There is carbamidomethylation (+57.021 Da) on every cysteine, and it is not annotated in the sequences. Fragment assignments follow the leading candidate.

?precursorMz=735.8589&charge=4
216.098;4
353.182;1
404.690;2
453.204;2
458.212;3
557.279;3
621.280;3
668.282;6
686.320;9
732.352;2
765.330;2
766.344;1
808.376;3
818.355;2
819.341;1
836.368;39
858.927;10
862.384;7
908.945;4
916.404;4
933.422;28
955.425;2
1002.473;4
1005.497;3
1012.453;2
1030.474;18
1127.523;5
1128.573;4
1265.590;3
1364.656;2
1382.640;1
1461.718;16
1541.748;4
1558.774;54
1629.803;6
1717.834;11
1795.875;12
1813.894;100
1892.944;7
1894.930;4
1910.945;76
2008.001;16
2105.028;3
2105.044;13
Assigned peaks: {"557.279": "y5", "686.320": "y6 +E", "955.425": "y9 +PGD", "1265.590": "y12 +GPR", "1364.656": "y13 +V", "1461.718": "y14 +P", "1558.774": "y15 +P", "1629.803": "y16 +A", "858.927": "y17++ +S", "1813.894": "y18 +P", "1910.945": "y19 +P", "2008.001": "y20 +P", "2105.044": "y21 +P", "216.098": "b2 +SQ", "668.282": "b5 +WEH", "765.330": "b6 +P", "836.368": "b7 +A", "933.422": "b8 +P", "1030.474": "b9 +P", "1127.523": "b10 +P", "1382.640": "b13 +PSA", "1541.748": "y15-NH3", "1795.875": "y18-H2O", "1892.944": "y19-H2O", "1128.573": "y23-NH3++", "818.355": "b7-H2O", "819.341": "b7-NH3", "916.404": "b8-NH3", "458.212": "b8-H2O++", "1012.453": "b9-H2O", "808.376": "a7", "1002.473": "a9", "353.182": "internal PPSA"}
Peptide: SQWEHPAPPPPSAPPVGPRPGDEHSGTR
Assignment confidence: 99%
Modified residues: none
Molecular formula: C129H190N40O40
Theoretical neutral mass: 2939.4063 Da
Error: +0.1 ppm
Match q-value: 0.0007
Measured neutral mass: 2939.406 Da
Residues whose order the peaks leave open: S1-Q2, W3-H5, G17-R19, P20-D22, H24-R28

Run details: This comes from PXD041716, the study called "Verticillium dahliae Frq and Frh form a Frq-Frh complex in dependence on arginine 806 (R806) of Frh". The sample was sourced from Verticillium dahliae JR2. Conditions of this sample: strain: JR2; material: mycelium; medium: simulated xylem medium; time: 2 days; extract: GFP pull-down eluate. Proteolysis was carried out with trypsin. MS used: Q Exactive HF. Peaks come from MaxQuant's processed lists, in which most multiply charged fragments are given as 1+.